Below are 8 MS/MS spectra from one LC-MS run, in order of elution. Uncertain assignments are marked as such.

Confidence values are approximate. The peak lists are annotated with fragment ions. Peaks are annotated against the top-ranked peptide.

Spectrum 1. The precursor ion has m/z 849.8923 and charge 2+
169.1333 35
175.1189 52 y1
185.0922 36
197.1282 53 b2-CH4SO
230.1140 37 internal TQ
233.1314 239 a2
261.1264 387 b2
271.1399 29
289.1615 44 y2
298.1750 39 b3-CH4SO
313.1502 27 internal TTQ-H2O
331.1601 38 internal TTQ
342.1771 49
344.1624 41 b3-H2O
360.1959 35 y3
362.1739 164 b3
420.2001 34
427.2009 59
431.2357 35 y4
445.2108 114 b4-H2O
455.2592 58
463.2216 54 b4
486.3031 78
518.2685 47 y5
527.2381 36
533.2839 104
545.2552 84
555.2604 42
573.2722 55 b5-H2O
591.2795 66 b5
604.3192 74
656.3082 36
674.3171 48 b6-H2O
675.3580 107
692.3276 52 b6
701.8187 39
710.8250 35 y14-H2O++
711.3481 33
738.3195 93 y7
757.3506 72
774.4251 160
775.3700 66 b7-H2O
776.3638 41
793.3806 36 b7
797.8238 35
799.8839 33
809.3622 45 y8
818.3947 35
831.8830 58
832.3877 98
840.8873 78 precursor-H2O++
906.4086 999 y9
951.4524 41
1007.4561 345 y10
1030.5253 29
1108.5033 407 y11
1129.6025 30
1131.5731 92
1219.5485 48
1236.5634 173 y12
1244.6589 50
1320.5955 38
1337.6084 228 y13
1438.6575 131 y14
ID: M[+15.9949]LTTQTTPAGM[+31.9898]SAANR (confidence 0.90)
Formula: C66H115N21O27S2 | Precursor error: -0.7 ppm | Matched intensity: 70% | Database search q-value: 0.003 | Residues whose order the peaks leave open: M1-L2, G10-M11

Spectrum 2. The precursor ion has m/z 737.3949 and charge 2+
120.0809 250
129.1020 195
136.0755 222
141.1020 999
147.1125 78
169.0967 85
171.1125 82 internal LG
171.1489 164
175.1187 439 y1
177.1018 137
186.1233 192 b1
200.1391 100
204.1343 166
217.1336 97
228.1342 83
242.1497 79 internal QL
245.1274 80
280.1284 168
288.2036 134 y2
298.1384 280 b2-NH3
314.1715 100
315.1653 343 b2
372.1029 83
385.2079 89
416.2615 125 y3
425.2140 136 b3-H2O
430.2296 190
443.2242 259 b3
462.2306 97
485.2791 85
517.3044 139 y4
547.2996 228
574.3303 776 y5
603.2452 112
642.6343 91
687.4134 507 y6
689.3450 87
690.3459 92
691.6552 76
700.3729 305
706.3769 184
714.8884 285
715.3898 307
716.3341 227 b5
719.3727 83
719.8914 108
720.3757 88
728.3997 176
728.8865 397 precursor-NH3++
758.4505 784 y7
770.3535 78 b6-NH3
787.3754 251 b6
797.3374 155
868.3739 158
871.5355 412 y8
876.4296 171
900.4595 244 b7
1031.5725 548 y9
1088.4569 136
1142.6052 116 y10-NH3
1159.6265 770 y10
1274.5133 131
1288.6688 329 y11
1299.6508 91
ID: [+57.0215]-KEQC[+57.0215]LALGTQLR (confidence 0.85); K[+57.0215]EQC[+57.0215]LALGTQLR (confidence 0.05)
The site of the modification is ambiguous.
Formula: C61H108N20O20S | Precursor error: -1.2 ppm | Matched intensity: 54% | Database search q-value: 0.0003 | Residues whose order the peaks leave open: none

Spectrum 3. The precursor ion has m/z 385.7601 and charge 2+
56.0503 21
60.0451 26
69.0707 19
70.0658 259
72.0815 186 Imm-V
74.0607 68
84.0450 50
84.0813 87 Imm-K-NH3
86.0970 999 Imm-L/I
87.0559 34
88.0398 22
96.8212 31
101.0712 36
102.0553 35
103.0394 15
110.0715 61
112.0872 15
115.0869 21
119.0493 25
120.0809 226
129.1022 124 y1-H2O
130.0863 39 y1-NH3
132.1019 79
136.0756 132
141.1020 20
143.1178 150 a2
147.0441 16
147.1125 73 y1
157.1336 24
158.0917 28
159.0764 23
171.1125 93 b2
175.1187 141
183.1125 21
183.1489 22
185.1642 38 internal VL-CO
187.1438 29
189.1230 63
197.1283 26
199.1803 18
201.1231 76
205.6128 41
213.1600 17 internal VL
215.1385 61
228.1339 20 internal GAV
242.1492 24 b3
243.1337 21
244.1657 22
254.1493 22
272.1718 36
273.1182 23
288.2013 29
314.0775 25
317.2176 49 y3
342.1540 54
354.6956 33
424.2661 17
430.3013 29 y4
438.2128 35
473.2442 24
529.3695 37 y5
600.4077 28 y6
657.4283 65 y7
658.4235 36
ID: LGAVLGLK (confidence 0.90)
Formula: C36H67N9O9 | Precursor error: -0.7 ppm | Matched intensity: 49% | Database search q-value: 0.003 | Termini: one end was not made by the enzyme | Residues whose order the peaks leave open: G6-L7

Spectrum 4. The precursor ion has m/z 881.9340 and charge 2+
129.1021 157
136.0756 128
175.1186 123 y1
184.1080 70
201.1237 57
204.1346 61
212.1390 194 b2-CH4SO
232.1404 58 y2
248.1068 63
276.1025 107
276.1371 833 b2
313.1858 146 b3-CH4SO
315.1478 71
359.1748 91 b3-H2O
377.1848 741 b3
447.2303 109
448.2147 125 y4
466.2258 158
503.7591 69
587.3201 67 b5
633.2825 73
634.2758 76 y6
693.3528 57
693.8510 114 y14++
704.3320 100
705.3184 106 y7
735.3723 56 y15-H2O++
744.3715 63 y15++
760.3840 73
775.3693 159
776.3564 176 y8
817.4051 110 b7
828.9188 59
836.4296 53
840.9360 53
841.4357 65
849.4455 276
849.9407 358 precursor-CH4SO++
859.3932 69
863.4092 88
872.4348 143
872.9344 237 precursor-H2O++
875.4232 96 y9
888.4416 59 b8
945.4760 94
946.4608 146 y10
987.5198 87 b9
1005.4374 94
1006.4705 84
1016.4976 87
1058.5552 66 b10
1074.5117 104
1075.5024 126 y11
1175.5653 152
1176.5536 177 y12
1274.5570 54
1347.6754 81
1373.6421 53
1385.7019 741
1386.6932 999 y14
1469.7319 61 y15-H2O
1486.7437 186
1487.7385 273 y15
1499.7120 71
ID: M[+15.9949]KTPLTEAVAAADSQ[+0.9840]GR (confidence 0.95)
Formula: C72H123N21O28S | Precursor error: -1.9 ppm | Matched intensity: 58% | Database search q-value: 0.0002 | Residues whose order the peaks leave open: M1-K2, P4-L5, A12-D13, S14-Q15

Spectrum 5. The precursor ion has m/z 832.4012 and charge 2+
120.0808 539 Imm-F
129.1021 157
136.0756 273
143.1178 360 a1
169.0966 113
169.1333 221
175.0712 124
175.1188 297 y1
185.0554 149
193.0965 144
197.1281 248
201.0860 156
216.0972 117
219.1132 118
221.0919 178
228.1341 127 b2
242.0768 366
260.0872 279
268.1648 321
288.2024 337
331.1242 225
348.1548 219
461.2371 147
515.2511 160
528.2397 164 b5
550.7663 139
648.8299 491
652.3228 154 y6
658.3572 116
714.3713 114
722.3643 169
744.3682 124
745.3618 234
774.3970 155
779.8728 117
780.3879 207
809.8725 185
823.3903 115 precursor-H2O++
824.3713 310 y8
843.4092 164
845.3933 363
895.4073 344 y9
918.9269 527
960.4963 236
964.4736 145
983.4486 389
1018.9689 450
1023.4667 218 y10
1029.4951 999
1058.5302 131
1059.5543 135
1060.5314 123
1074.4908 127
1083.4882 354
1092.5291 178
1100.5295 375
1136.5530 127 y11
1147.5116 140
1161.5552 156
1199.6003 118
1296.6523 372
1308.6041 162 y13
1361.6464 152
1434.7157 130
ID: [+57.0215]-LGQGDLQAGDGFAAMR (confidence 0.35); another sequence or form (confidence 0.65)

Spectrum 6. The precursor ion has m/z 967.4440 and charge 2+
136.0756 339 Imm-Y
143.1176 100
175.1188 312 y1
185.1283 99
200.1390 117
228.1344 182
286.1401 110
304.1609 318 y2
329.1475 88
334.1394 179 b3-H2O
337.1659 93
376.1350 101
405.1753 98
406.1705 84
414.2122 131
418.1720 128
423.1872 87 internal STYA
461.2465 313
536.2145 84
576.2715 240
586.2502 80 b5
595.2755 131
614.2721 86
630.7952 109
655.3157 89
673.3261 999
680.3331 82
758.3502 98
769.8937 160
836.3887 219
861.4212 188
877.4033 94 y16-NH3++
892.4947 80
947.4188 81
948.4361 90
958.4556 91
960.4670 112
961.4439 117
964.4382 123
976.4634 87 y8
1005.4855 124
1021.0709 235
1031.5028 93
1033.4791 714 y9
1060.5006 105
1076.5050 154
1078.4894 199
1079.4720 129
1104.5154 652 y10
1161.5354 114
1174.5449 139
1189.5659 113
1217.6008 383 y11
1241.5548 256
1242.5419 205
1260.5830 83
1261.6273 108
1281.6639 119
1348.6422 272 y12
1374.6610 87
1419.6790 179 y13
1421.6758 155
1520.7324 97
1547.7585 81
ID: YSTYAMLAGDTS[+27.9949]ILDER (confidence 0.55); YSTYAMLAGDT[+27.9949]SILDER (confidence 0.35); another sequence or form (confidence 0.10)
The site of the modification is ambiguous.

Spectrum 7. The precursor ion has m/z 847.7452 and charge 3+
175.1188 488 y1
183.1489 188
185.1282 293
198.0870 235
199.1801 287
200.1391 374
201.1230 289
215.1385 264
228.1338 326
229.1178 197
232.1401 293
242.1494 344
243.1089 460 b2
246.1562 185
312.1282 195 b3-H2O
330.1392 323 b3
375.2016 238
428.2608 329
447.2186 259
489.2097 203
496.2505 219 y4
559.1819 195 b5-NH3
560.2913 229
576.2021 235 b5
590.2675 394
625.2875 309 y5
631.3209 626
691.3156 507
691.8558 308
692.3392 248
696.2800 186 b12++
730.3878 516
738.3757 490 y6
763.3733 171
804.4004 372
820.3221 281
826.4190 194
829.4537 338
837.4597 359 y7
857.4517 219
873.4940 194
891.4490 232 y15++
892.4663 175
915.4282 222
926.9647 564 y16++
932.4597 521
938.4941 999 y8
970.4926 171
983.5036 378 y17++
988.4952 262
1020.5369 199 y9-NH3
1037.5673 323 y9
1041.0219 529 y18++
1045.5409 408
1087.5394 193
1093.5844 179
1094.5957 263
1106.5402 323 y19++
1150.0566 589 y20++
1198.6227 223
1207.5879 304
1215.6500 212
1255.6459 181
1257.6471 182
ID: [+57.0215]-ANSMDIAMDRDNLVTVIESAYR (confidence 0.35); another sequence or form (confidence 0.65)

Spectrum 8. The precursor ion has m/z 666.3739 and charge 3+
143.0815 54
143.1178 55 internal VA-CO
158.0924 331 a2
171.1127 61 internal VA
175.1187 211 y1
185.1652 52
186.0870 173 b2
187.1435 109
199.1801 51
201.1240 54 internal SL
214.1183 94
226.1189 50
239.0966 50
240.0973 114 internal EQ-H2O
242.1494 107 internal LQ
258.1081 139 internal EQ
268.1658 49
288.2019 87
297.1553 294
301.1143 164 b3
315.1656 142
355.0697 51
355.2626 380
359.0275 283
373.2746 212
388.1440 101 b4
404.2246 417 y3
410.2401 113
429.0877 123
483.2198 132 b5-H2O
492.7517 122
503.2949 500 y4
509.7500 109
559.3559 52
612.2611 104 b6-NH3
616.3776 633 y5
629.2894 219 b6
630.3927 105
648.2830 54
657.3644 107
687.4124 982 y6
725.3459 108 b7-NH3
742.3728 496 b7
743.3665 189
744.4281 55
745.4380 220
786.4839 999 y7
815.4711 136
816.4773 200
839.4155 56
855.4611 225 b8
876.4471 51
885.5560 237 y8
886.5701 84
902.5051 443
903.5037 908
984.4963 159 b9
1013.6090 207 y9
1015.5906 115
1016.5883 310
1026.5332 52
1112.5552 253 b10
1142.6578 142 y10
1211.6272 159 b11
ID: [+57.0215]-GADSLQLLEQVVALVTQR (confidence 0.40); GAD[+57.0215]SLQLLEQVVALVTQR (confidence 0.05); another sequence or form (confidence 0.55)
The site of the modification is ambiguous.

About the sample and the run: The sample: organism: Synechococcus; treatment: cyanophage infection. Cleavage enzyme: trypsin. Peptides were fragmented with HCD and the spectra were recorded on Q Exactive.